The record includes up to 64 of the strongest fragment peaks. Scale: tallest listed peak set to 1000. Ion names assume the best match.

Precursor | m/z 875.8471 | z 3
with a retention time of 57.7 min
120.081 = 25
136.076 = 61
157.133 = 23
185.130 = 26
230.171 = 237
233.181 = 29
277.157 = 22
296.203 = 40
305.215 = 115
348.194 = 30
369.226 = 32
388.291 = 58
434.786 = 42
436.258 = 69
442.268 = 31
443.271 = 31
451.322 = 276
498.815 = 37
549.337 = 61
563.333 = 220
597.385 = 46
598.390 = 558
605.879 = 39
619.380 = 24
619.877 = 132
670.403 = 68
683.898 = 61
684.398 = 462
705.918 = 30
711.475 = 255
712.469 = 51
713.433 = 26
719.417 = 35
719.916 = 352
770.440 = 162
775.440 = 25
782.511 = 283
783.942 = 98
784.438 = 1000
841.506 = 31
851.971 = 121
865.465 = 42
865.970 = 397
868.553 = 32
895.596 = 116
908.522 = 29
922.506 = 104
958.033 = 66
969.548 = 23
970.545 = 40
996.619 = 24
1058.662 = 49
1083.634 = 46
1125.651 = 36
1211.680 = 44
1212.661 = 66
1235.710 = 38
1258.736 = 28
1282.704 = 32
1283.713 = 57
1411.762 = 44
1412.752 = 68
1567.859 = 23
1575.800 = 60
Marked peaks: y1 451.322, y2 598.390, y3 711.475, y4 782.511, y5 895.596, y6 1058.662, y8 1258.736, b1 436.258, b2 868.553, b2 2+ 434.786, b3 996.619, b3 2+ 498.815, b4 1125.651, b4 2+ 563.333, b5 2+ 619.877, b6 2+ 684.398, b7 2+ 719.916, b8 1567.859, b8 2+ 784.438, b9 2+ 865.970, b10 2+ 922.506, b11 2+ 958.033, b8-H2O 2+ 775.440, int LA-CO 157.133, int LA 185.130, int YL 277.157, int YLA 348.194, imm(F) 120.081, imm(Y) 136.076, tag ion 305.215
Sequence: (tmtpro)-MK(tmtpro)QELEAEYLAIFK(tmtpro), firm, 99%
Chemical formula: C103[13C]21H200N20[15N]6O32S
Monoisotopic mass: 2624.5069 Da
Error: +4.8 ppm
Bond coverage: 13 of 13
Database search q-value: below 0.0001
Measured neutral mass: 2624.519 Da
Residues whose order the peaks leave open: none

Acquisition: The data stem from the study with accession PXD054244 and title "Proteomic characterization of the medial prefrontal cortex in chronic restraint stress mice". Species sampled: Mus musculus. Recorded for this sample: material: medial prefrontal cortex. Peptides were produced with trypsin as the protease. Note that the instrument was Orbitrap Fusion Lumos.